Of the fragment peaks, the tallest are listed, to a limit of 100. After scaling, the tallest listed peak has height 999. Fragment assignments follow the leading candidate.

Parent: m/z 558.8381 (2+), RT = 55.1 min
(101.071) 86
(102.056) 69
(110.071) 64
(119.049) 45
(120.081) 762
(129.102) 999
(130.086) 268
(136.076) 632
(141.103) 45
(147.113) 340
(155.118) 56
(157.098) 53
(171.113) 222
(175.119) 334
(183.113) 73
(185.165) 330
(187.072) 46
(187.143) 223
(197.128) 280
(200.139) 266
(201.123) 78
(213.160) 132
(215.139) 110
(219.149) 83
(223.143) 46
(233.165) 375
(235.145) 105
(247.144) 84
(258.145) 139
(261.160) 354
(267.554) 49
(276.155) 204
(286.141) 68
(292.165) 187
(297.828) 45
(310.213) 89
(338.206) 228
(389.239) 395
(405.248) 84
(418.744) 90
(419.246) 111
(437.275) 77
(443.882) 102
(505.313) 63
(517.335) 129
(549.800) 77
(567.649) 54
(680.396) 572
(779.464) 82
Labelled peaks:
immonium Q 101.071
immonium E 102.056
y1-18 129.102
y1-17 130.086
immonium Y 136.076
y1 147.113
a2 197.128
y2-18 258.145
y2 276.155
a3 310.213
b3 338.206
y3 389.239
int(YKI) 405.248
b4 437.275
y4 517.335
y5 680.396
y6 779.464
Putative IDs:
1. [-17.0265]-QLLVYKIEK	99%
Modifications: cyclisation to pyroglutamate on the N-terminus | Formula: C54H89N11O14 | Theoretical neutral mass: 1115.6590 Da | Error: +2.3 ppm | Intensity explained: 50% | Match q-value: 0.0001 | Protein: Lipoprotein (FUT82_09020, A0A0B7GX95) | Location: 177-185 | Observed mass: 1115.662 Da

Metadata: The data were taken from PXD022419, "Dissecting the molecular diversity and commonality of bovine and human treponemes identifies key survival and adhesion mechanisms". Cleavage enzyme: trypsin. These spectra were measured on Q Exactive.